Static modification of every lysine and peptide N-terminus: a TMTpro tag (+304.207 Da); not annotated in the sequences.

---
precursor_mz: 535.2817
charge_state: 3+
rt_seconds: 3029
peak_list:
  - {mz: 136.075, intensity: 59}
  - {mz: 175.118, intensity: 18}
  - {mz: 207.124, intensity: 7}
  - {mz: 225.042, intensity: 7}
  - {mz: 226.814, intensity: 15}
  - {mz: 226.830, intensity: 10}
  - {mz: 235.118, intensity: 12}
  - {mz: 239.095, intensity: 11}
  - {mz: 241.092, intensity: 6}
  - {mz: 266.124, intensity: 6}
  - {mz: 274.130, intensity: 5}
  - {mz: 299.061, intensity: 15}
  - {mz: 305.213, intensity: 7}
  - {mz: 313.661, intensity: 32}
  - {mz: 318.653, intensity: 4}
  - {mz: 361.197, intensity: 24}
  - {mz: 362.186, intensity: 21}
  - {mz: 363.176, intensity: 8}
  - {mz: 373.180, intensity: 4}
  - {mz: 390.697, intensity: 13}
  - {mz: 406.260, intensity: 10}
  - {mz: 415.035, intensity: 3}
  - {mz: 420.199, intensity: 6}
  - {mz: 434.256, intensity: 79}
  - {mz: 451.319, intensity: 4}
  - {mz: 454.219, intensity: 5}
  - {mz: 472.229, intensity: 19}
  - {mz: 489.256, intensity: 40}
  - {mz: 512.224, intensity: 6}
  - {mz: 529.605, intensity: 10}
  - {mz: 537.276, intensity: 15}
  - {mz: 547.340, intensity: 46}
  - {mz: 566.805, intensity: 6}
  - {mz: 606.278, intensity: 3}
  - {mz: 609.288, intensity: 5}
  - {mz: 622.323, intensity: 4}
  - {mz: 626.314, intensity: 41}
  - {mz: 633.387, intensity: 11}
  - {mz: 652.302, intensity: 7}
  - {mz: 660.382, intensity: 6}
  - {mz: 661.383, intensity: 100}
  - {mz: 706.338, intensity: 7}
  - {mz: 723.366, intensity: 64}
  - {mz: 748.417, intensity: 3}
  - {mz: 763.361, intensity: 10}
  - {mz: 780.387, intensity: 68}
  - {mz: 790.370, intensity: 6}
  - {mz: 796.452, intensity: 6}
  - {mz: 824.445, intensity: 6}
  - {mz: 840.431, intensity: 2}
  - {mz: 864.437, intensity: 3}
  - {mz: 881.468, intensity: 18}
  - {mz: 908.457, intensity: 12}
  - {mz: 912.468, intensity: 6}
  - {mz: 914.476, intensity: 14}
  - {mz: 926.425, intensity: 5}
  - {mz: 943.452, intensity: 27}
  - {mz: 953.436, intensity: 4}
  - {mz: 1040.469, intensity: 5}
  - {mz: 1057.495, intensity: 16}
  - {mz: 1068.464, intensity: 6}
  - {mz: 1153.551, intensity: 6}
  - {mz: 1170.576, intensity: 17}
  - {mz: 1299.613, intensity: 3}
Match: ELNYGPHQWR (prob. 99%)
Chemical formula: C67[13C]7H107N19[15N]2O19
Error: +0.3 ppm
Share of listed intensity explained: 81%
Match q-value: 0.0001
Precursor neutral mass: 1602.823 Da
Residues the ladder does not order: none
What each peak is: y1 = 175.118; y2 = 361.197; y3 = 489.256; y4 = 626.314; y4^2+ = 313.661; y5 = 723.366; y5^2+ = 362.186; y6 = 780.387; y6^2+ = 390.697; y7 = 943.452; y7^2+ = 472.229; y8 = 1057.495; y9 = 1170.576; b1 = 434.256; b2 = 547.340; b3 = 661.383; b4 = 824.445; b5 = 881.468; b8^2+ = 622.323; y4-NH3 = 609.288; y5-NH3 = 706.338; y6-NH3 = 763.361; y7-NH3 = 926.425; y8-NH3 = 1040.469; y9-NH3 = 1153.551; b5-NH3 = 864.437; a1 = 406.260; a3 = 633.387; a4 = 796.452; p-NH3^3+ = 529.605; internal-PH-CO = 207.124; internal-PH = 235.118; internal-HQ = 266.124; internal-PHQ = 363.176; internal-GPHQ = 420.199; immonium Y = 136.075; cleaved tag = 305.213

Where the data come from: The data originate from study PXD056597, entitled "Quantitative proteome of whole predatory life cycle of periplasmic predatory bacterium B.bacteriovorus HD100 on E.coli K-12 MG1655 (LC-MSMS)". The origin of the sample is Bdellovibrio bacteriovorus HD100. Sample details: strain: HD100 and K-12 MG1655; material: cell pellet; genotype: wild type; medium: Ca/HEPES buffer. The digesting enzyme was trypsin. The mass spectrometer was Orbitrap Fusion Lumos.